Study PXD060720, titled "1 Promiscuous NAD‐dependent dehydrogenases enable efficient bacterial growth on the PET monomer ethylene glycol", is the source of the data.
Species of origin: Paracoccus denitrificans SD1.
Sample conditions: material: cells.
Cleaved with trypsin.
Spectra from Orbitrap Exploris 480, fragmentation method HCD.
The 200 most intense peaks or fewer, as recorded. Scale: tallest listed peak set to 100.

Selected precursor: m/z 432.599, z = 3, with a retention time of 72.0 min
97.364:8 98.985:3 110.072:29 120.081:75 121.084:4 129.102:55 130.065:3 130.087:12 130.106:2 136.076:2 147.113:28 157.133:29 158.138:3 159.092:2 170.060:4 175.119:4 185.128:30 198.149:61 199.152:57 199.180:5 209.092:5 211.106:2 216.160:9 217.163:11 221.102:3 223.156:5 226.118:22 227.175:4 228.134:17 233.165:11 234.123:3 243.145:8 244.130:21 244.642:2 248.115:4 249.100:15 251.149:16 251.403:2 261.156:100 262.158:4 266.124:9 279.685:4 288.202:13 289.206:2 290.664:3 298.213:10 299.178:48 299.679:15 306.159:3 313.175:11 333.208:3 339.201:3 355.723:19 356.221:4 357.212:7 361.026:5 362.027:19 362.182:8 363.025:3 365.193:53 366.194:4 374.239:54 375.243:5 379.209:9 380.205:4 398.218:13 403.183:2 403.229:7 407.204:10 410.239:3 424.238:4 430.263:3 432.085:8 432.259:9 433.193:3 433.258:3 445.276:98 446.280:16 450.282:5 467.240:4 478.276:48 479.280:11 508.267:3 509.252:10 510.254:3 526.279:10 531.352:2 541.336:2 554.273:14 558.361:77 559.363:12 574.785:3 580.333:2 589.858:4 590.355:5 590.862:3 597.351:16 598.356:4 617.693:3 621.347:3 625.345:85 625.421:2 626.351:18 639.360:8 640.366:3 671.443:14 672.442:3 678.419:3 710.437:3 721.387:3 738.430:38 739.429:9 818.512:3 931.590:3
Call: VQHLFILALNK
Assignment confidence: confident, 99%
Mods: none | Formula: C62H102N16O14 | Intensity explained: 68% | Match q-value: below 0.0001 | Source protein: Carbon-nitrogen hydrolase family protein (Pden_0448, A1AZ68) | Organism: Paracoccus denitrificans | Neutral mass: 1294.775 Da
Annotation:
| m/z | ion |
|---|---|
| 147.113 | y1 |
| 261.156 | y2 |
| 374.239 | y3 |
| 445.276 | y4 |
| 558.361 | y5 |
| 279.685 | y5++ |
| 671.443 | y6 |
| 818.512 | y7 |
| 931.590 | y8 |
| 228.134 | b2 |
| 365.193 | b3 |
| 478.276 | b4 |
| 625.345 | b5 |
| 313.175 | b5++ |
| 738.430 | b6 |
| 129.102 | y1-H2O |
| 130.087 | y1-NH3 |
| 243.145 | y2-H2O |
| 244.130 | y2-NH3 |
| 357.212 | y3-NH3 |
| 541.336 | y5-NH3 |
| 211.106 | b2-NH3 |
| 450.282 | a4 |
| 597.351 | a5 |
| 710.437 | a6 |
| 157.133 | internal LA-CO |
| 185.128 | internal LA |
| 199.180 | internal IL-CO |
| 223.156 | internal HL-CO |
| 227.175 | internal IL |
| 251.149 | internal HL |
| 266.124 | internal QH |
| 298.213 | internal ILA |
| 379.209 | internal QHL |
| 398.218 | internal HLF |
| 526.279 | internal QHLF |
| 110.072 | Imm-H |
| 120.081 | Imm-F |
| 121.084 | Imm-F isotope |
| 130.106 | y1-H2O isotope |
| 158.138 | internal LA-CO isotope |
| 262.158 | y2 isotope |
| 366.194 | b3 isotope |
| 375.243 | y3 isotope |
| 446.280 | y4 isotope |
| 479.280 | b4 isotope |
| 559.363 | y5 isotope |
| 598.356 | a5 isotope |
| 626.351 | b5 isotope |
| 672.442 | y6 isotope |
| 739.429 | b6 isotope |